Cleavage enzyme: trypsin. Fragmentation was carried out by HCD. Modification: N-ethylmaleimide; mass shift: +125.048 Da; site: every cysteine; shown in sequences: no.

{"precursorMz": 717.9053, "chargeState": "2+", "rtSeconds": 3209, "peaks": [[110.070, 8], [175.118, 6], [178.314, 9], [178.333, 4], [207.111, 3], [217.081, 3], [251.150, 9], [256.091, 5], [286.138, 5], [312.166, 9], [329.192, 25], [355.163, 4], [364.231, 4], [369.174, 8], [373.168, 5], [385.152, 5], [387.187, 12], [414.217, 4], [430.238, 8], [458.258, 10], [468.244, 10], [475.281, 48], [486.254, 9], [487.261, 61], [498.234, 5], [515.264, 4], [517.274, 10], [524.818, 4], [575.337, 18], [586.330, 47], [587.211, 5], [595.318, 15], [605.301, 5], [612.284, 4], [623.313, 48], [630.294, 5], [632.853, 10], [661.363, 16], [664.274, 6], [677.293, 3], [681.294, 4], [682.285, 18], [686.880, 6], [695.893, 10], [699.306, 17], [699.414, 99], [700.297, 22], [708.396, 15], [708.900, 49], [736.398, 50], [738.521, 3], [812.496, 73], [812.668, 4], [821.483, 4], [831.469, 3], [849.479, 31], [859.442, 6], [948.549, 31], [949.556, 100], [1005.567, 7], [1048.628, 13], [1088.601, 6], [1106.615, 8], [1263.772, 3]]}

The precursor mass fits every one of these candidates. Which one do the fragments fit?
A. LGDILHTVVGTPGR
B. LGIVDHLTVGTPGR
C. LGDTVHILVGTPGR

LGDTVHILVGTPGR, choice C. Counting the matched b and y ions gives 13 for A, 11 for B and 23 for C.

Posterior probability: 99%
Fragment annotation:
m/z 110.070: imm. H
m/z 175.118: y1
m/z 217.081: internal DT
m/z 251.150: internal HI
m/z 286.138: b3
m/z 312.166: y3-NH3
m/z 329.192: y3
m/z 364.231: internal HIL
m/z 369.174: b4-H2O
m/z 373.168: internal GDTV
m/z 387.187: b4
m/z 430.238: y4
m/z 458.258: a5
m/z 468.244: b5-H2O
m/z 475.281: y9++
m/z 486.254: b5
m/z 487.261: y5
m/z 524.818: y10++
m/z 575.337: y11++
m/z 586.330: y6
m/z 595.318: a6
m/z 605.301: b6-H2O
m/z 623.313: b6
m/z 632.853: y12++
m/z 661.363: y13++
m/z 699.414: y7
m/z 708.900: precursor-H2O++
m/z 736.398: b7
m/z 812.496: y8
m/z 821.483: a8
m/z 831.469: b8-H2O
m/z 849.479: b8
m/z 948.549: b9
m/z 949.556: y9
m/z 1005.567: b10
m/z 1048.628: y10
m/z 1088.601: b11-H2O
m/z 1106.615: b11